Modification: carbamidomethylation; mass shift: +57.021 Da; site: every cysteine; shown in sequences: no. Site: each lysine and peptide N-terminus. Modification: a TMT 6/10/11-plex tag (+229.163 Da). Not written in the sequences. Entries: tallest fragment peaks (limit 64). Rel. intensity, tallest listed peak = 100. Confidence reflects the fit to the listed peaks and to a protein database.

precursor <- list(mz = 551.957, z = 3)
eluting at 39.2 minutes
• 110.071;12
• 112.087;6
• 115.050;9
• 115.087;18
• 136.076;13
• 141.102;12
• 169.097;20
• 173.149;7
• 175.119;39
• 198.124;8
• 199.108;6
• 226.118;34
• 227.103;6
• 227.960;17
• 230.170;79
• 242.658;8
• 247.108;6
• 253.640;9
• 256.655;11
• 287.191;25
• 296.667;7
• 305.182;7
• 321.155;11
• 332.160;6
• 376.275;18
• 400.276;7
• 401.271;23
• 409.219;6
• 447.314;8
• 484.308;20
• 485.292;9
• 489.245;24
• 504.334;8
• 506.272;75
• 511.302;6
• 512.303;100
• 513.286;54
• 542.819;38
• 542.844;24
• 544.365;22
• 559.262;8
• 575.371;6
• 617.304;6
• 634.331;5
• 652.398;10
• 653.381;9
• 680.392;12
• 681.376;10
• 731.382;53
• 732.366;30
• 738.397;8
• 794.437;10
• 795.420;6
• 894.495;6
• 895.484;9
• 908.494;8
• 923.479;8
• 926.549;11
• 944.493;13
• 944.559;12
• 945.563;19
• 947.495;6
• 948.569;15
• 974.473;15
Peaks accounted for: 175.119 [y1 +R]; 409.219 [y3 +AY]; 506.272 [y4 +P]; 253.640 [y4++]; 634.331 [y5 +Q]; 731.382 [y6 +P]; 974.473 [y9 +GGQ(deam)]; 287.191 [b1 +G]; 512.303 [b3 +PQ]; 680.392 [b5 +PA]; 794.437 [b7 +GG]; 923.479 [b8 +Q(deam)]; 321.155 [y2-NH3]; 489.245 [y4-NH3]; 617.304 [y5-NH3]; 484.308 [a3]; 652.398 [a5]; 895.484 [a8]; 226.118 [internal PAG]; 332.160 [internal PAY]; 112.087 [immonium R-NH3]; 136.076 [immonium Y]; 230.170 [whole tag]
Call: GPQPAGGQ(deam)PQPAYR, probability 35%

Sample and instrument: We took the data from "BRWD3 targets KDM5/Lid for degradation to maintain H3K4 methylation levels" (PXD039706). Species of origin: Drosophila melanogaster. Experimental condition: material: embryos; time: 18-24 h after egg laying; extract: anti-HA immunoprecipitation; mixed conditions: BRWD3-HA IP and Oregon-R control IP, 3 replicates each. Protease: trypsin. Spectra were recorded on Orbitrap Fusion using HCD fragmentation.